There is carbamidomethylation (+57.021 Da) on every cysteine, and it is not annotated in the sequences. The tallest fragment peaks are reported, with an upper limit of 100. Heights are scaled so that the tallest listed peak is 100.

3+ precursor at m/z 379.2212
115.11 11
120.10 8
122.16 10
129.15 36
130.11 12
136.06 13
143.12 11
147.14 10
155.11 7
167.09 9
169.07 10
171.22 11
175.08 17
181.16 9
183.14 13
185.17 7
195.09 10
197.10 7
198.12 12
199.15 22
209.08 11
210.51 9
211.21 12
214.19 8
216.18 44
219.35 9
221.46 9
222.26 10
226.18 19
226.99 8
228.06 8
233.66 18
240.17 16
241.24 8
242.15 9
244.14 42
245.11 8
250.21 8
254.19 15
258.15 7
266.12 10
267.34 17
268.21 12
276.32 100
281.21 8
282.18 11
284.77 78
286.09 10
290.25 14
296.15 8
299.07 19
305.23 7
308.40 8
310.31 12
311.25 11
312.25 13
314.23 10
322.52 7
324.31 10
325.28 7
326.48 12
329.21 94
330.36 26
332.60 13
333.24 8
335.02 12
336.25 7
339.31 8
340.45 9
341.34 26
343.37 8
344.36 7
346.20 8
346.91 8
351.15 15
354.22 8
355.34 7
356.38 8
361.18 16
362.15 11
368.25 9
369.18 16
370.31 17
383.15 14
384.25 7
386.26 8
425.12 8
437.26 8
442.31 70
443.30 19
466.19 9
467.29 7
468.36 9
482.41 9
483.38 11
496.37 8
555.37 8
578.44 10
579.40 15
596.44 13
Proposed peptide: KKEPLIIS[+79.9663]K
Reliability: weak, 50%
Alternatives: KKEPLILS[+79.9663]K (weak, 50%)
These differ only by I and L, which have the same mass.
Observed mass: 1134.642 Da
Matched peaks (top candidate):
147.14 y1
314.23 y2
386.26 b3
483.38 b4
242.15 b4 2+
596.44 b5
216.18 y2-H3PO4
296.15 y2-H2O
329.21 y3-H3PO4
555.37 y5-H3PO4
129.15 y1-H2O or b2 2+

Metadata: The sample under study is from Homo sapiens. Recorded for this sample: material: formalin-fixed paraffin-embedded brain tissue; clinical group: normal brain. Data acquired on Orbitrap Fusion Lumos. Fragment m/z values are accurate only to about 0.5.